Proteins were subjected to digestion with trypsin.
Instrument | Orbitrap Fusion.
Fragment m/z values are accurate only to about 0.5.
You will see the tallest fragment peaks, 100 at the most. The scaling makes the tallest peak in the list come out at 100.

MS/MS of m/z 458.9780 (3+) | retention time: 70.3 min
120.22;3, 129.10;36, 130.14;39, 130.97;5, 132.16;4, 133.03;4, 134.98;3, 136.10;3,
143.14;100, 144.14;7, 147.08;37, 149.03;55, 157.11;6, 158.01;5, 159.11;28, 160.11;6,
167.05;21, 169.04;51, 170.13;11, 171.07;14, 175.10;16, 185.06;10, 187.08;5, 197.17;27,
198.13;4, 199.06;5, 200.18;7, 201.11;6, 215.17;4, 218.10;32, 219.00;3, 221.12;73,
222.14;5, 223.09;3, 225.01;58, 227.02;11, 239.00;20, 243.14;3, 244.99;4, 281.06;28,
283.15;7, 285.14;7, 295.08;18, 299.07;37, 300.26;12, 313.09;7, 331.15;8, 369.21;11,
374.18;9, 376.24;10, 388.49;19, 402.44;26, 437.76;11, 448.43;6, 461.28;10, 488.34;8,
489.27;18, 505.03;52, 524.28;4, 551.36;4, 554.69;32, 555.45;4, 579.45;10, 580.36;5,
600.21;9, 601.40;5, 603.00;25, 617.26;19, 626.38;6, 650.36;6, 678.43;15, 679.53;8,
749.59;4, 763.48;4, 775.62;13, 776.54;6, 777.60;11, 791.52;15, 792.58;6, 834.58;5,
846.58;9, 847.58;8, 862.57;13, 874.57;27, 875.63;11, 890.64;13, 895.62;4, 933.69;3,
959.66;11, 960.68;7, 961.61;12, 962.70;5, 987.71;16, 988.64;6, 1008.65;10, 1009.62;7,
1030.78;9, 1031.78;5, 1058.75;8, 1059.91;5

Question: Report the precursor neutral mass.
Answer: It is 1373.912 Da, since (m/z − 1.00728) × 3 gives that value.

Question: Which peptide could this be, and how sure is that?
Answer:
- GIPVILRPVVLAK	99%

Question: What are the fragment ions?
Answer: y1 = 147.08 | y2 = 218.10 | y3 = 331.15 | y6 = 626.38 | y8 = 895.62 | y8^2 = 448.43 | y9 = 1008.65 | y9^2 = 505.03 | y10^2 = 554.69 | y11^2 = 603.00 | y11^3 = 402.44 | b2 = 171.07 | b7 = 749.59 | b8 = 846.58 | b11^2 = 579.45 | y1-18 = 129.10 | y2-18 = 200.18 | a2 = 143.14 | y9 13C = 1009.62

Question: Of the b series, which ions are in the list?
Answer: b2, b7, b8 and b11.